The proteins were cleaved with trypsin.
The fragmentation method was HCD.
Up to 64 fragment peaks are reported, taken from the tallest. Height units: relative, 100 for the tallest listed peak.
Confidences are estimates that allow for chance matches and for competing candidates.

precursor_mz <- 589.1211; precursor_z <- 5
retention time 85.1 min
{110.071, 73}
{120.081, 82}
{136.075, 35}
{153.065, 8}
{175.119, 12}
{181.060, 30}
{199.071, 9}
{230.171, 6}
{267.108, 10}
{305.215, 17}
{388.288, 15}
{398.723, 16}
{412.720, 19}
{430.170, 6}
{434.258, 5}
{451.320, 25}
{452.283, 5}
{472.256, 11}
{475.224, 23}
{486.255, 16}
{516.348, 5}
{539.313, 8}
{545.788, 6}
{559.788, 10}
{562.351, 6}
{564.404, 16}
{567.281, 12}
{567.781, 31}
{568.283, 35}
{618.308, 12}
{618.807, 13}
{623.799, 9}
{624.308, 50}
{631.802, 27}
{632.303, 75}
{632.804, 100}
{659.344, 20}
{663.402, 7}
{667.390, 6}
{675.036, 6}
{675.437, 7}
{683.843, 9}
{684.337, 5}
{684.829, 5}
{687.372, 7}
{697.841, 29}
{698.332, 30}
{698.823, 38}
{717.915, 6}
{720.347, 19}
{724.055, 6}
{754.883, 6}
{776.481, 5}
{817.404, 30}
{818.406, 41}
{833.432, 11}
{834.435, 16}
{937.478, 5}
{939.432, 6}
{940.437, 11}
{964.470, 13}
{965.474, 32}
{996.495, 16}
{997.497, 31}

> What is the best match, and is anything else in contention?
#1 [TMTpro]-SHSAHFFEFLTK[TMTpro]ELALGQDR | 0.99

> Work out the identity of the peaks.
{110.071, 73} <H immonium>
{120.081, 82} <F immonium>
{136.075, 35} <?>
{153.065, 8} <?>
{175.119, 12} <y1>
{181.060, 30} <?>
{199.071, 9} <?>
{230.171, 6} <?>
{267.108, 10} <?>
{305.215, 17} <tag ion>
{388.288, 15} <?>
{398.723, 16} <?>
{412.720, 19} <b5^2>
{430.170, 6} <?>
{434.258, 5} <?>
{451.320, 25} <?>
{452.283, 5} <?>
{472.256, 11} <?>
{475.224, 23} <y4>
{486.255, 16} <b6^2>
{516.348, 5} <?>
{539.313, 8} <?>
{545.788, 6} <?>
{559.788, 10} <b7^2>
{562.351, 6} <?>
{564.404, 16} <?>
{567.281, 12} <?>
{567.781, 31} <?>
{568.283, 35} <?>
{618.308, 12} <?>
{618.807, 13} <?>
{623.799, 9} <?>
{624.308, 50} <b8^2>
{631.802, 27} <?>
{632.303, 75} <?>
{632.804, 100} <?>
{659.344, 20} <y6>
{663.402, 7} <int. TK[TMTpro]E>
{667.390, 6} <y9^2>
{675.036, 6} <?>
{675.437, 7} <int. K[TMTpro]EL>
{683.843, 9} <?>
{684.337, 5} <?>
{684.829, 5} <?>
{687.372, 7} <b4>
{697.841, 29} <b9^2>
{698.332, 30} <?>
{698.823, 38} <?>
{717.915, 6} <y10^2>
{720.347, 19} <?>
{724.055, 6} <b13^3>
{754.883, 6} <?>
{776.481, 5} <int. LTK[TMTpro]E>
{817.404, 30} <?>
{818.406, 41} <?>
{833.432, 11} <?>
{834.435, 16} <?>
{937.478, 5} <?>
{939.432, 6} <?>
{940.437, 11} <?>
{964.470, 13} <?>
{965.474, 32} <?>
{996.495, 16} <?>
{997.497, 31} <?>

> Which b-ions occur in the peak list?
b4, b5, b6, b7, b8, b9 and b13.

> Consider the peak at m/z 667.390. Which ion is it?
The ion at m/z 667.390 is y9^2, corresponding to the last 9 residues (KELALGQDR), charge 2+.

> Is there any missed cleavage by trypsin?
It contains 1, located after K12.